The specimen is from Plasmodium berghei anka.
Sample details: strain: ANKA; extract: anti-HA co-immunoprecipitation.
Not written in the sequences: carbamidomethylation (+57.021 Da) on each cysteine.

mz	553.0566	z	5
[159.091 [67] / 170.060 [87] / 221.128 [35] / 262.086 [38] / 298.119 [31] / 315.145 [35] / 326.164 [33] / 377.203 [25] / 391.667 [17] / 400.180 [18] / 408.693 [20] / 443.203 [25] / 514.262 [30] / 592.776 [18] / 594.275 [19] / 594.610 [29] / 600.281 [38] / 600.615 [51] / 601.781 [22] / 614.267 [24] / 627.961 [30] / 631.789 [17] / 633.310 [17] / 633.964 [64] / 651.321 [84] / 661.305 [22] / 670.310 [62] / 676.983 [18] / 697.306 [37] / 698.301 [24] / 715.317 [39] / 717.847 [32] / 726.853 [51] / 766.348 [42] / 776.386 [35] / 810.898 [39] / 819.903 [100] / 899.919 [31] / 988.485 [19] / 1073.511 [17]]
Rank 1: WQQGNTFTCSVLHEGLHN[+0.9840]HHTEK (99%)
Modified residues: deamidation on N18 | Precursor mass error: +0.1 ppm | Intensity explained: 79% | Backbone bonds with an ion: 16 of 22 | Observed mass: 2760.247 Da | Stretches of unproven order: W1-Q2, G4-N5, G15-H17, T21-K23
Identified fragments: 819.903 (y14^2); 651.321 (y5); 159.091 (W immonium); 633.964 (y16^3); 670.310 (y11^2); 600.615 (y15^3 isotope); 726.853 (y12^2); 766.348 (y6); 715.317 (b6); 810.898 (y14-H2O^2); 600.281 (y15^3); 262.086 (TC internal); 697.306 (b6-H2O); 776.386 (y13^2); 315.145 (b2); 326.164 (y5^2); 717.847 (y12-H2O^2); 899.919 (y15^2); 298.119 (b2-NH3); 514.262 (y4); 443.203 (b3); 377.203 (y3); 614.267 (b5); 698.301 (b6-H2O isotope); 601.781 (y10^2); 661.305 (y11-H2O^2); 592.776 (y10-H2O^2); 633.310 (y5-H2O); 1073.511 (y9)